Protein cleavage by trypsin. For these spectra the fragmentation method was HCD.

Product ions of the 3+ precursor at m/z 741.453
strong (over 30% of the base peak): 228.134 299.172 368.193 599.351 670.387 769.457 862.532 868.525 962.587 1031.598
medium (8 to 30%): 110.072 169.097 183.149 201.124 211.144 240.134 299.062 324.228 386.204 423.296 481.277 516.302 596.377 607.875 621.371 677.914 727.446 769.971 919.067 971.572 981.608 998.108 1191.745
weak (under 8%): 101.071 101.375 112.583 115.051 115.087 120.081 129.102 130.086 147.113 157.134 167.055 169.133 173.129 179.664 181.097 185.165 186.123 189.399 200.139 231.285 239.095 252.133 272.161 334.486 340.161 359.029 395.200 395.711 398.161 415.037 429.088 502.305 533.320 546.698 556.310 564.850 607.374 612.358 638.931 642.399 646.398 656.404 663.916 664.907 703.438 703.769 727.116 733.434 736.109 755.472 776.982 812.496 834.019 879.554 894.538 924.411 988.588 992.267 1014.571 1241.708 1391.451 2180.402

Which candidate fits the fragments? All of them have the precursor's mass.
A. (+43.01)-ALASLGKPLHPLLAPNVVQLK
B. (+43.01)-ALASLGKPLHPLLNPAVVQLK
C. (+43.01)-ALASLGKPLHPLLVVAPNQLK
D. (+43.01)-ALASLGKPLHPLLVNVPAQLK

C, which is (+43.01)-ALASLGKPLHPLLVVAPNQLK. Matched ions (b and y): 22 for A, 22 for B, 28 for C and 24 for D.

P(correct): 99%
Fragment annotation: 101.071 -> imm(Q) | 110.072 -> imm(H) | 115.051 -> b1 | 129.102 -> y1-H2O | 130.086 -> y1-NH3 | 147.113 -> y1 | 169.097 -> AP internal | 173.129 -> SL-CO internal | 183.149 -> PL-CO internal | 186.123 -> GK internal | 200.139 -> a2 | 201.124 -> SL internal | 211.144 -> PL internal | 228.134 -> b2 | 272.161 -> LAS internal | 299.172 -> b3 | 324.228 -> PLL internal | 340.161 -> PNQ internal | 368.193 -> b4-H2O | 386.204 -> b4 | 423.296 -> PLLV internal | 481.277 -> b5-H2O | 516.302 -> b10^2 | 556.310 -> b6 | 596.377 -> y11^2 | 599.351 -> y5 | 621.371 -> b12^2 | 664.907 -> y12^2 | 670.387 -> y6 | 677.914 -> b13^2 | 703.438 -> y20^3 | 703.769 -> y20^3 isotope | 727.446 -> b14^2 | 769.457 -> y7 | 769.971 -> y14^2 | 776.982 -> b15^2 | 812.496 -> b16^2 | 834.019 -> y15^2 | 862.532 -> y16^2 | 868.525 -> y8 | 894.538 -> b9 | 919.067 -> y17^2 | 962.587 -> y18^2 | 981.608 -> y9 | 998.108 -> y19^2 | 1014.571 -> b10-NH3 | 1031.598 -> b10 | 1191.745 -> y11